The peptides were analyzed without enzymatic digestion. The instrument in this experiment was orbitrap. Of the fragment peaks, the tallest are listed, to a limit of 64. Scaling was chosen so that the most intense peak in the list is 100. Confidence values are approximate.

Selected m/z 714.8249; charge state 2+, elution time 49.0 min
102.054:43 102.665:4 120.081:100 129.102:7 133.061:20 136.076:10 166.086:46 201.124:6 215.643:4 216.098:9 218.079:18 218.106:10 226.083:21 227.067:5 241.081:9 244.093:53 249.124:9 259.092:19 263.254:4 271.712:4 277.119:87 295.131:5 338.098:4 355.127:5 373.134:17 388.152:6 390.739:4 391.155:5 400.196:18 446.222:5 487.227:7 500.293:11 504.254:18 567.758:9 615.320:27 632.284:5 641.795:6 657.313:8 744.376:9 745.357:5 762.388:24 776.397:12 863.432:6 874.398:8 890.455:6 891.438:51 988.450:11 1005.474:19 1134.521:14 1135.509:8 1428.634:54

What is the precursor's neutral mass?
1427.635 Da, from (m/z − 1.00728) × 2.

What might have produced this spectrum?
{"DQRSKFENEEF": "99%"}

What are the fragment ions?
| m/z | ion |
|---|---|
| 166.09 | y(1) |
| 295.13 | y(2) |
| 657.31 | y(10)(2+) |
| 244.09 | b(2) |
| 400.20 | b(3) |
| 487.23 | b(4) |
| 615.32 | b(5) |
| 762.39 | b(6) |
| 891.44 | b(7) |
| 446.22 | b(7)(2+) |
| 1005.47 | b(8) |
| 1134.52 | b(9) |
| 567.76 | b(9)(2+) |
| 632.28 | b(10)(2+) |
| 277.12 | y(2)-H2O |
| 226.08 | b(2)-H2O |
| 227.07 | b(2)-NH3 |
| 744.38 | b(6)-H2O |
| 745.36 | b(6)-NH3 |
| 874.40 | b(7)-NH3 |
| 988.45 | b(8)-NH3 |
| 216.10 | a(2) |
| 1428.63 | precursor |
| 241.08 | int(EE-H2O) |
| 259.09 | int(EE) |
| 355.13 | int(ENE-H2O) |
| 373.13 | int(ENE) |
| 500.29 | int(QRSK) |
| 102.05 | imm(E) |
| 120.08 | imm(F) |

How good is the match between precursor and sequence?
Theoretical m/z = 714.8231, thus error = +2.5 ppm.

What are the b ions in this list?
b2, b3, b4, b5, b6, b7, b8, b9 and b10.

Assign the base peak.
Peak m/z 120.081 -> imm(F): the immonium ion of phenylalanine.